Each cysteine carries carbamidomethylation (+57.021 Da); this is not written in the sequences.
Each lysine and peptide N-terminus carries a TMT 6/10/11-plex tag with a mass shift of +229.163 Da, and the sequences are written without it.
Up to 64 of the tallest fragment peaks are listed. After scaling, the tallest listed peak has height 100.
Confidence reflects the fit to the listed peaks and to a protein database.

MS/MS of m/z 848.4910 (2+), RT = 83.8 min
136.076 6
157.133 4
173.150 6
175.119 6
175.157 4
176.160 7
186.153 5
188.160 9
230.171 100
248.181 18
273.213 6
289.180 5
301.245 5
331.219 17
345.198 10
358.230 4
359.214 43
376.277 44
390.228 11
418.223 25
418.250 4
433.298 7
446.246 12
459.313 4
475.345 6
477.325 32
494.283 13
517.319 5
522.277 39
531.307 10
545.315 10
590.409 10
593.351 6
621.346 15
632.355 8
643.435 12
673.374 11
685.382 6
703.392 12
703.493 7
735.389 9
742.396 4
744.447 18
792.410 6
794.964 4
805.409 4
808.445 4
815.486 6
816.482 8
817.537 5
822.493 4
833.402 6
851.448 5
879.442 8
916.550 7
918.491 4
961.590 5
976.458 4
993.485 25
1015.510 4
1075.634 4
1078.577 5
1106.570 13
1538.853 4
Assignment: EYVNGSNLITK
Estimated probability: 99%
PTMs: only the fixed ones
Molecular formula: C70[13C]8H128N16[15N]2O23
Theoretical neutral mass: 1694.9609 Da
Share of listed intensity explained: 58%
Bond coverage: 10 of 10
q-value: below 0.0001
Neutral mass: 1694.967 Da
Annotated peaks:
* 136.076 = Y immonium
* 230.171 = whole tag
* 331.219 = a1+
* 359.214 = b1+
* 376.277 = y1+
* 459.313 = y2-H2O+
* 477.325 = y2+
* 494.283 = a2+
* 522.277 = b2+
* 590.409 = y3+
* 593.351 = a3+
* 621.346 = b3+
* 703.493 = y4+
* 735.389 = b4+
* 792.410 = b5+
* 817.537 = y5+
* 851.448 = a6+
* 879.442 = b6+
* 961.590 = y7+
* 976.458 = b7-NH3+
* 993.485 = b7+
* 1075.634 = y8+
* 1078.577 = a8+
* 1106.570 = b8+

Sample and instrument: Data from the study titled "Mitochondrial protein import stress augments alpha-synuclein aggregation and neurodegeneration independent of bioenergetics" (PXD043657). Taxonomy: Mus musculus. The sample: material: spinal cord, Triton X-100 insoluble fraction; extract: 0.5% Triton X-100 insoluble fraction. Proteins were digested with trypsin. Recorded on Orbitrap Fusion Lumos.